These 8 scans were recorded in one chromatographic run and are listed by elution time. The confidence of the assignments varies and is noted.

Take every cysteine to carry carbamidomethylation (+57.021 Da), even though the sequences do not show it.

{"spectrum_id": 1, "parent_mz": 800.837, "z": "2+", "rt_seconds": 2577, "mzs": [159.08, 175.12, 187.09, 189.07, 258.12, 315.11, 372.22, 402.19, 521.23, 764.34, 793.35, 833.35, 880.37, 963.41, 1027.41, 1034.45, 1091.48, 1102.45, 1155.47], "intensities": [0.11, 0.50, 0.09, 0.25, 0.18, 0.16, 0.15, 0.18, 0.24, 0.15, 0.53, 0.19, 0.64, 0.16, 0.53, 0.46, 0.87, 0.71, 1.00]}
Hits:
1) GMGSLGAM(ox)SGSQGSSDR 90%
Organism: Pseudomonas aeruginosa | Measured neutral mass: 1599.659 Da
Ion assignments: 175.12 is y_1, 189.07 is b_2, 315.11 is b_4-H2O, 521.23 is y_5, 793.35 is y_8, 880.37 is y_9, 963.41 is y_10-CH4SO, 1027.41 is y_10, 1034.45 is y_11-CH4SO, 1091.48 is y_12-CH4SO, 1155.47 is y_12

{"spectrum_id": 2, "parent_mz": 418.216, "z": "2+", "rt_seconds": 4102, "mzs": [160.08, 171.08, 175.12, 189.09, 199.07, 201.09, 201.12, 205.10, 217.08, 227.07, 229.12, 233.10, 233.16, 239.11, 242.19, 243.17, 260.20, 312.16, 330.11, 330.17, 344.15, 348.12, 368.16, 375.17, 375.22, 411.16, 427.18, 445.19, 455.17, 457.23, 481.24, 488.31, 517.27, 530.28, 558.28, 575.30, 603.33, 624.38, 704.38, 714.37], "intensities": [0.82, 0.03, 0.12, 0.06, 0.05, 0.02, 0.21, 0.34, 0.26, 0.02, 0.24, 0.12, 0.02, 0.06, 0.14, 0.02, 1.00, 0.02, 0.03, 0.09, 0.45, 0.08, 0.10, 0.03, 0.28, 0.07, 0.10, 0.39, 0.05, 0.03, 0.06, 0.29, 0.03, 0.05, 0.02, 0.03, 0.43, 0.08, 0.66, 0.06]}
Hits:
1) MTDLDLK 99%
Organism: Pseudomonas aeruginosa | Measured neutral mass: 834.417 Da
Ion assignments: 189.09 is internal TD-CO, 199.07 is internal TD-H2O, 201.12 is internal DL-CO, 205.10 is a_2, 217.08 is internal TD, 229.12 is internal DL, 233.10 is b_2, 242.19 is y_2-H2O, 243.17 is y_2-NH3, 260.20 is y_2, 312.16 is internal TDL-H2O, 330.11 is b_3-H2O, 330.17 is internal TDL, 344.15 is internal DLD, 348.12 is b_3, 375.22 is y_3, 445.19 is internal TDLD, 457.23 is internal DLDL, 488.31 is y_4, 603.33 is y_5, 704.38 is y_6

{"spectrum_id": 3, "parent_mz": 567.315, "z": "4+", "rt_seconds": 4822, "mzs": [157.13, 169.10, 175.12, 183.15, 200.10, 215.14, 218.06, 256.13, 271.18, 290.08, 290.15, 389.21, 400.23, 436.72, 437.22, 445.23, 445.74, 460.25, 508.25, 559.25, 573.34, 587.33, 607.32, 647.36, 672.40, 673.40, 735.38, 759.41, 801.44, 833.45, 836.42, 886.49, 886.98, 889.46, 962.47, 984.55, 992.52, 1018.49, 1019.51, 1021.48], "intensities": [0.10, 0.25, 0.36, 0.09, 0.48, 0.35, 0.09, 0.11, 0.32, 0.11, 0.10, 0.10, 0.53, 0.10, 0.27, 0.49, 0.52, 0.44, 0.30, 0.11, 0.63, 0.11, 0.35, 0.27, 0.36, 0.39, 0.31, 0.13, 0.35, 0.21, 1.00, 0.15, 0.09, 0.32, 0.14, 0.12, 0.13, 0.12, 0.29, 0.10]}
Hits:
1) ASPAPASYAQPIKPKPYVPAGR 90%
Organism: Pseudomonas aeruginosa | Measured neutral mass: 2265.231 Da
Ion assignments: 175.12 is y_1, 256.13 is b_3, 400.23 is y_4, 647.36 is y_18³⁺, 759.41 is y_7, 886.49 is y_16²⁺, 984.55 is y_9

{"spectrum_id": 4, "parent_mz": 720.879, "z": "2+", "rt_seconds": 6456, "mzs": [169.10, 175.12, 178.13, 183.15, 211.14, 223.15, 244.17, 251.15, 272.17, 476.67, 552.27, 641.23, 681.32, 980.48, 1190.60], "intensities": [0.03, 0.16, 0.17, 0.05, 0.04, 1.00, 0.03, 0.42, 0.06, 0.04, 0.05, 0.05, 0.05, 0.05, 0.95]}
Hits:
1) HIPIIADEYVDR 90%
Organism: Pseudomonas aeruginosa | Measured neutral mass: 1439.743 Da
Ion assignments: 175.12 is y_1, 183.15 is internal IP-CO, 211.14 is internal IP, 223.15 is a_2, 251.15 is b_2, 552.27 is y_4, 681.32 is y_5, 980.48 is y_8, 1190.60 is y_10

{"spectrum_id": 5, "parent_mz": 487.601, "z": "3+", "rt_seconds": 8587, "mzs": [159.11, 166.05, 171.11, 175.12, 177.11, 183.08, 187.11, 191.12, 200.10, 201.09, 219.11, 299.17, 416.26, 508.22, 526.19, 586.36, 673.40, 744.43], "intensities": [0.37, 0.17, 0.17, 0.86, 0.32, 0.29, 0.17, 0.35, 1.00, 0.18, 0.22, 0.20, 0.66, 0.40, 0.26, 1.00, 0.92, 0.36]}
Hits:
1) AQVAEFAASVAQLR 99%
Organism: Pseudomonas aeruginosa | Measured neutral mass: 1459.781 Da
Ion assignments: 159.11 is internal SV-CO, 171.11 is internal VA, 175.12 is y_1, 183.08 is b_2-NH3, 187.11 is internal SV, 191.12 is internal FA-CO, 200.10 is b_2, 201.09 is internal AE, 219.11 is internal FA, 299.17 is b_3, 416.26 is y_3, 586.36 is y_5, 673.40 is y_6, 744.43 is y_7

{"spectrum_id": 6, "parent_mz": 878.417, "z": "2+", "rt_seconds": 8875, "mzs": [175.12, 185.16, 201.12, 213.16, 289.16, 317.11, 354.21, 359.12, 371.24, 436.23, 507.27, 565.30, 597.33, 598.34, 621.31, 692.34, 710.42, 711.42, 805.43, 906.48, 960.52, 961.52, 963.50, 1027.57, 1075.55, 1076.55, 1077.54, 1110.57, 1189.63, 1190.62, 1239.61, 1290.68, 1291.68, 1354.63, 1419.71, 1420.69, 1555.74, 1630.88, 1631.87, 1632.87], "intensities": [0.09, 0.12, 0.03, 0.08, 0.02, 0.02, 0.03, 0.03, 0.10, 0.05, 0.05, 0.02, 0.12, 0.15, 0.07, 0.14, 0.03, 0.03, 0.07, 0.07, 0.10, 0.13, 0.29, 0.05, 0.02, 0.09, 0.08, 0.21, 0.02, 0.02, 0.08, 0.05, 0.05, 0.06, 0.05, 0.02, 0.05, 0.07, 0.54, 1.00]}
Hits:
1) VTSNDEFGTLANAFNR 99%
Organism: Pseudomonas aeruginosa | Measured neutral mass: 1754.819 Da
Ion assignments: 175.12 is y_1, 201.12 is b_2, 289.16 is y_2, 317.11 is internal SND, 359.12 is internal NDE, 436.23 is y_3, 507.27 is y_4, 621.31 is y_5, 692.34 is y_6, 805.43 is y_7, 906.48 is y_8, 963.50 is y_9, 1110.57 is y_10, 1239.61 is y_11, 1354.63 is y_12, 1555.74 is y_14

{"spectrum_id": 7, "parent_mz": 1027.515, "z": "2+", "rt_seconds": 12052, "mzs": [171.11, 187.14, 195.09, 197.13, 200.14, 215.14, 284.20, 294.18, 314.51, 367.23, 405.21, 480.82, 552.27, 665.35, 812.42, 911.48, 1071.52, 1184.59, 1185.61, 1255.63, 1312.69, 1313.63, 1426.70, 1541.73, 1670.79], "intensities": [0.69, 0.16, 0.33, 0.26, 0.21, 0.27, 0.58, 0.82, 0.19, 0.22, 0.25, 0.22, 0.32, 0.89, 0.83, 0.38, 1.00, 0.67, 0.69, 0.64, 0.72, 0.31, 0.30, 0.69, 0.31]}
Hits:
1) DIRDQLQAMLGPAGFEHR 90%
Organism: Pseudomonas aeruginosa | Measured neutral mass: 2053.015 Da
Ion assignments: 1071.52 is b_9, 1184.59 is b_10, 1185.61 is y_11, 1313.63 is y_12, 1426.70 is y_13
Likely co-fragmented peptide: GLLTEDNGALCVFLEEFK/2 at m/z 1028.01, with 171.11 is b_2, 284.20 is b_3, 294.18 is y_2, 812.42 is y_6, 911.48 is y_7, 1255.63 is y_10

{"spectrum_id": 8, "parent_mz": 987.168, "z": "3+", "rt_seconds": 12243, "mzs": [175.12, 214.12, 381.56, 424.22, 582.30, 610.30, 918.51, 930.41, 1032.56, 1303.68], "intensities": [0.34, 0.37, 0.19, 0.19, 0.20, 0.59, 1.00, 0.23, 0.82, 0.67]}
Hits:
1) (pyro)-QVVNWGESTFIQNGISAINPIDVTAFR 60%
Measured neutral mass: 2958.482 Da
Ion assignments: 175.12 is y_1, 214.12 is internal VN, 424.22 is b_4, 582.30 is a_5, 610.30 is b_5, 918.51 is y_8, 1032.56 is y_9, 1303.68 is y_12

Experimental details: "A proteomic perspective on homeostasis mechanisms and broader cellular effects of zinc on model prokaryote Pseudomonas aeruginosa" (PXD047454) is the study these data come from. The sample derives from Pseudomonas aeruginosa PAO1. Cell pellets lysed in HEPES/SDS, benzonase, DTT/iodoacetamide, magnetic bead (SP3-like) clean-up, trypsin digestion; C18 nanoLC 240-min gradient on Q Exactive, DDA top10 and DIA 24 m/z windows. Sample conditions: material: cells; medium: M9 minimal medium; time: 16 h (mid-log phase). The proteins had been digested by trypsin. The instrument used was Q Exactive.